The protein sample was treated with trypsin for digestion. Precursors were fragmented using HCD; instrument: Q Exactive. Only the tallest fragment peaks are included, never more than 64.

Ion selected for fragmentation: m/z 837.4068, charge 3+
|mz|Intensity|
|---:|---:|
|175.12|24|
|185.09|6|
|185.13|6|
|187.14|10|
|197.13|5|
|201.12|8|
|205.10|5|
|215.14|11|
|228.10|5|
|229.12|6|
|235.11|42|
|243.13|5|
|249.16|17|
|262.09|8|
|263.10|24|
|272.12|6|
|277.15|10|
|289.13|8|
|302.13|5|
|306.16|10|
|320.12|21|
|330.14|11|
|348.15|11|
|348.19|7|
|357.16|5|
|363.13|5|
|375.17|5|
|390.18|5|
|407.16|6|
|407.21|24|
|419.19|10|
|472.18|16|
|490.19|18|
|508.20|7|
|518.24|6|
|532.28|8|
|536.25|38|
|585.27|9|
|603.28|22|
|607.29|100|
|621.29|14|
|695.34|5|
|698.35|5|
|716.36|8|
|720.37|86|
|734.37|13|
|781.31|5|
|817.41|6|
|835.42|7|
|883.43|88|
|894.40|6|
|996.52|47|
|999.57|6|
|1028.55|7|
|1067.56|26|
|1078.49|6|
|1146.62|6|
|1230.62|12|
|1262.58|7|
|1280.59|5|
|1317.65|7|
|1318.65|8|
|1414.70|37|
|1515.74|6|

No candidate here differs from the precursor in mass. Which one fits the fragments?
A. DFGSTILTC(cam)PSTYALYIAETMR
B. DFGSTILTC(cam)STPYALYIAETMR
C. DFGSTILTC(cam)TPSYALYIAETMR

(C)
The b and y ions that match come to 19 for A, 19 for B and 21 for C.

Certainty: 99%
Marked peaks:
mz,ion
607.29,y5
883.43,y7
720.37,y6
996.52,y8
235.11,a2
536.25,y4
1414.70,y12
1067.56,y9
407.21,y3
263.10,b2
175.12,y1
603.28,b6-H2O
320.12,b3
490.19,b5-H2O
249.16,internal LY-CO
621.29,b6
734.37,b7
1230.62,y10
215.14,internal TI
348.15,internal PSY
330.14,internal PSY-H2O
419.19,internal PSYA
187.14,internal TI-CO
277.15,internal LY
306.16,y2
1318.65,y11 isotope
289.13,y2-NH3
532.28,internal PSYAL
716.36,b7-H2O
262.09,internal TC(cam)
348.19,internal YAL
1262.58,b12-H2O
1317.65,y11
835.42,b8
508.20,b5
185.09,internal PS
1078.49,b10-H2O
407.16,b4
185.13,internal AL
817.41,b8-H2O
1515.74,y13
518.24,y4-H2O
357.16,internal LTC(cam)-H2O
375.17,internal LTC(cam)
695.34,internal PSYALY
197.13,internal TI-H2O
302.13,internal AET
363.13,internal TC(cam)T
1280.59,b12
390.18,y3-NH3
205.10,internal FG